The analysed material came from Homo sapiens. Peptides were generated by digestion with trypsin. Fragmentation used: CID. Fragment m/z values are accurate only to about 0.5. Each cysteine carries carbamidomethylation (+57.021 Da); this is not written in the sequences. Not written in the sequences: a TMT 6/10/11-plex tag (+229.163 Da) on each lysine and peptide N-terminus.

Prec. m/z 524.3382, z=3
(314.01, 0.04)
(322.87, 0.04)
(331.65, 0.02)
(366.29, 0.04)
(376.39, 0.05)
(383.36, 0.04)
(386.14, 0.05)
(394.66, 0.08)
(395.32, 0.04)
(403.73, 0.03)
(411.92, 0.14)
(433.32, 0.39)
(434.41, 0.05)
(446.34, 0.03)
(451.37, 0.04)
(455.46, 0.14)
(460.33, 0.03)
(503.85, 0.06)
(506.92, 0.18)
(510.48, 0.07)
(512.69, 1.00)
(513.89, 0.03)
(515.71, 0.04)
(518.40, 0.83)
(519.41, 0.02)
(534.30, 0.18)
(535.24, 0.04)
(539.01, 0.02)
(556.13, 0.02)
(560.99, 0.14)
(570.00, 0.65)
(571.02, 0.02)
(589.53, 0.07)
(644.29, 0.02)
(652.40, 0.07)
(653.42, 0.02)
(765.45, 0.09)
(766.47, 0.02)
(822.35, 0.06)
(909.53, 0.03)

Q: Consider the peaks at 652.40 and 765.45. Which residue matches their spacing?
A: The peaks are 113.05 apart, matching leucine or isoleucine (L/I) with residue mass 113.08.

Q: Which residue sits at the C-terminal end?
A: Lysine (K)

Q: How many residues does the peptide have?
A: 11 residues in total.

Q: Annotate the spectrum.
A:
mz,ion
376.39,y1+ +K
433.32,y2+ +G
534.30,y3+ +T
403.73,y6++ +GSQ
460.33,y7++ +L
652.40,b4+
765.45,b5+ +L
383.36,b5++
411.92,b6++ +G
909.53,b7+ +S
455.46,b7++
570.00,b9++ +QT
560.99,b9-H2O++
518.40,precursor-H2O+++
434.41,y2+ M+1
653.42,b4+ M+1
766.47,b5+ M+1

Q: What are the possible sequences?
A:
#1 ILPVLGSQTGK	99%